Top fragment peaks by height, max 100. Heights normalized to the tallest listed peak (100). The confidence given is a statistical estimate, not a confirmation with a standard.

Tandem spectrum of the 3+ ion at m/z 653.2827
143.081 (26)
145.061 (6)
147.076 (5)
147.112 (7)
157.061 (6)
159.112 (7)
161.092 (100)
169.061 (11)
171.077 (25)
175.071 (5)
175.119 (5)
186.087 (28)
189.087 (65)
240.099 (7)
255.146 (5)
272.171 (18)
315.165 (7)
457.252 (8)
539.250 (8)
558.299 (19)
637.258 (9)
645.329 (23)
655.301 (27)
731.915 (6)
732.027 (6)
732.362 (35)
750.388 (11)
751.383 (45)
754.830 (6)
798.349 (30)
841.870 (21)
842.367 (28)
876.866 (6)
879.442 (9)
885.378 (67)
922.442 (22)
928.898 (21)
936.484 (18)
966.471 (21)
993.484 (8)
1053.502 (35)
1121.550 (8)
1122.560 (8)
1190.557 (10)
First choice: TSSSSC[+57.0215]SAHSSFSSTGQPR, 99%
Mods: carbamidomethylation on C6 | Matched intensity: 71% | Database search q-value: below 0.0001 | Measured neutral mass: 1956.826 Da | Order not shown by the fragments: C6-A8, G16-Q17
Fragment annotation:
- int. SS-CO, 147.076
- int. SS-H2O, 157.061
- a2, 161.092
- b2-H2O, 171.077
- int. SS, 175.071
- y1, 175.119
- int. GQ, 186.087
- b2, 189.087
- y2-NH3, 255.146
- y2, 272.171
- y4, 457.252
- y5, 558.299
- y6, 645.329
- y7, 732.362
- y14++, 754.830
- y15++, 798.349
- y16++, 841.870
- y16++ isotope, 842.367
- y17-NH3++, 876.866
- y8, 879.442
- y17++, 885.378
- y18++, 928.898
- y9, 966.471
- y10, 1053.502
- y11, 1190.557

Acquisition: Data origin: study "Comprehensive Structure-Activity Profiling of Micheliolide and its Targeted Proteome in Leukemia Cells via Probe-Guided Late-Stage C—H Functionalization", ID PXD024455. The sample derives from Homo sapiens. Sample conditions: strain: M9-ENL1; material: cell lysate; extract: neutravidin pull-down with biotinylated micheliolide probe. Proteins were cut into peptides with trypsin. Instrument: Q Exactive Plus (fragmentation by HCD).